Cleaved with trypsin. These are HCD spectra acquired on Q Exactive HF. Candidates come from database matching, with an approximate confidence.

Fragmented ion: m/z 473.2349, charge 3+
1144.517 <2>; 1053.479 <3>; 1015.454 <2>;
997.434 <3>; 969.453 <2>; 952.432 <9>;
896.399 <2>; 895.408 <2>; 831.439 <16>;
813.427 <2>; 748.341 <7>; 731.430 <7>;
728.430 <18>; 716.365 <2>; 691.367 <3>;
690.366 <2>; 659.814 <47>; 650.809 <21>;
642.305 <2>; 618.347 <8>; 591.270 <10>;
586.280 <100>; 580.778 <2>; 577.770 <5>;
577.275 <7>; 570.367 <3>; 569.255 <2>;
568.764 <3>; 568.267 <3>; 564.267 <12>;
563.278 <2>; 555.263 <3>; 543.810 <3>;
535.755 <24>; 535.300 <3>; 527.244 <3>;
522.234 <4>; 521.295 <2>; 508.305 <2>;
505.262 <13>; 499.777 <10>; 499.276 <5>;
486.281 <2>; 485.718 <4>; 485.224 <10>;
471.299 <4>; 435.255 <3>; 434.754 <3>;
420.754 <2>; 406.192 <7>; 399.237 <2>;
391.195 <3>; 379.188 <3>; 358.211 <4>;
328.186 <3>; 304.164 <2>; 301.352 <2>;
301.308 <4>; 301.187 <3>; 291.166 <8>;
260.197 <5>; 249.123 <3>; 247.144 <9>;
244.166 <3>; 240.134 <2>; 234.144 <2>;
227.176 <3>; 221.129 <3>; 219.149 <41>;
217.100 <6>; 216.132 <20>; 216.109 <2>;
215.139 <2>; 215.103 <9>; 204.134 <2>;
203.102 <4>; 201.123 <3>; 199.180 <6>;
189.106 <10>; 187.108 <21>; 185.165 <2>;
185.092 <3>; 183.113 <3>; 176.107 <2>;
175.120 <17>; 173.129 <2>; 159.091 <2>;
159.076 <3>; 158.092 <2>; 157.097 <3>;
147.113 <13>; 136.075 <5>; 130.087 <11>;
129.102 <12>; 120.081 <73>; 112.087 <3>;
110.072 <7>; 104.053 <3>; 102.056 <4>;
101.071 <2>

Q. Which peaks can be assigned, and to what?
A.
175.120 → y1
304.164 → y2
391.195 → y3
522.234 → y4
969.453 → y8
535.755 → y9 2+
586.280 → y10 2+
659.814 → y11 2+
247.144 → b2
158.092 → y1-NH3
748.341 → y6-NH3
895.408 → y7-NH3
952.432 → y8-NH3
1053.479 → y9-NH3
527.244 → y9-NH3 2+
577.275 → y10-H2O 2+
577.770 → y10-NH3 2+
650.809 → y11-H2O 2+
219.149 → a2
159.076 → internal TG
185.092 → internal TT-H2O
203.102 → internal TT
221.129 → internal FT-CO
249.123 → internal FT
102.056 → imm. E
104.053 → imm. M
112.087 → imm. R-NH3
120.081 → imm. F

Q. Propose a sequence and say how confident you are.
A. VFTTGFSRMSER
Certainty: 99%

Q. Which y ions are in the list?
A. y1, y2, y3, y4, y8, y9, y10 and y11.

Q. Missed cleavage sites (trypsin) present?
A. 1: after R8.